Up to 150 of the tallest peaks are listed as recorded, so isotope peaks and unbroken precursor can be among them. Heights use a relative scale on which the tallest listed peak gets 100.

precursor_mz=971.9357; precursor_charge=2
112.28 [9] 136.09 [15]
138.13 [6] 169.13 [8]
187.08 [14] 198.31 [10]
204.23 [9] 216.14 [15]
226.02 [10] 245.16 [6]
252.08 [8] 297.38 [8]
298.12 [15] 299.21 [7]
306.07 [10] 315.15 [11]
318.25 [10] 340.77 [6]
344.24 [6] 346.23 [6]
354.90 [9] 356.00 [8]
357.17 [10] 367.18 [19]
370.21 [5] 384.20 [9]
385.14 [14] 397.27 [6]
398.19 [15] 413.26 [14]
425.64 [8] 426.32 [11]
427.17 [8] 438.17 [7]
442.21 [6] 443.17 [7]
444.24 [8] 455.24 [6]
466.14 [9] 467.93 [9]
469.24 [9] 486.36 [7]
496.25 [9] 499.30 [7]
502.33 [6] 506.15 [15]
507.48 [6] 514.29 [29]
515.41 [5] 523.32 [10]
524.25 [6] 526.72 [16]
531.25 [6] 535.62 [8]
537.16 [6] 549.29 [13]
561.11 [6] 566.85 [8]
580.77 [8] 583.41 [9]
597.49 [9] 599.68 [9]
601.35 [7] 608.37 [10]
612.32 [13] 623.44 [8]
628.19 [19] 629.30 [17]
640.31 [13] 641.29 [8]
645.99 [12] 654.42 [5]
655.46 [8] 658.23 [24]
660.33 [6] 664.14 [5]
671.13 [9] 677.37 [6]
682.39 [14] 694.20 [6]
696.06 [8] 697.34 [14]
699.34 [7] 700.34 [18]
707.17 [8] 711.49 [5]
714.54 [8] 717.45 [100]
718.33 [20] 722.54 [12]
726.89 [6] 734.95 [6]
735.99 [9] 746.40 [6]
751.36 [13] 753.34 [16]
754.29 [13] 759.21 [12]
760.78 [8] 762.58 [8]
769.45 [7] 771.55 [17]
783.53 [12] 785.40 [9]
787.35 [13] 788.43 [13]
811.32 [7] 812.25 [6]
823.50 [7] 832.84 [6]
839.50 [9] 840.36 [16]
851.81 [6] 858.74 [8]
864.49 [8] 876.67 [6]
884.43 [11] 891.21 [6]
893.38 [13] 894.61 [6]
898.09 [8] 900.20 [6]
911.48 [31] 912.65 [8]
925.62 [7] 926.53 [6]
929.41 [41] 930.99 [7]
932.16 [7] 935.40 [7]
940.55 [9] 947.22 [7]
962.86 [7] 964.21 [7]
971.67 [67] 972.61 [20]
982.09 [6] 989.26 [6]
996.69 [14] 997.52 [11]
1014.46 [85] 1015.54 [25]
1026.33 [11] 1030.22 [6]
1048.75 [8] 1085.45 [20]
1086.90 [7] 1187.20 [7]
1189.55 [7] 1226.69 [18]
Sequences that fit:
  GSAGASQVEAAPEAPASEENA: high
Modified residues: none
Chemical formula: C78H123N23O35
Explained intensity: 32%
Species: Methylorubrum extorquens
Neutral mass: 1941.857 Da
Ions assigned:
  187.08 y2-NH3
  204.23 y2
  216.14 b3
  245.16 a4
  315.15 y3-H2O
  344.24 b5
  413.26 b6-H2O
  444.24 y4-H2O
  549.29 y5
  640.31 b8-H2O
  658.23 b8
  699.34 y7-H2O
  700.34 y7-NH3
  717.45 y7
  718.33 y7 isotope
  769.45 b9-H2O
  787.35 b9
  788.43 y8
  840.36 b10-H2O
  911.48 b11-H2O
  912.65 b11-H2O isotope
  929.41 b11
  1014.46 y10
  1015.54 y10 isotope
  1085.45 y11
  1226.69 b14

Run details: Material from Methylorubrum extorquens PA1 was analysed. Digestion protease: trypsin. For these measurements the instrument was Orbitrap Fusion and fragmentation was done by HCD. Fragment tolerance: 0.5 m/z.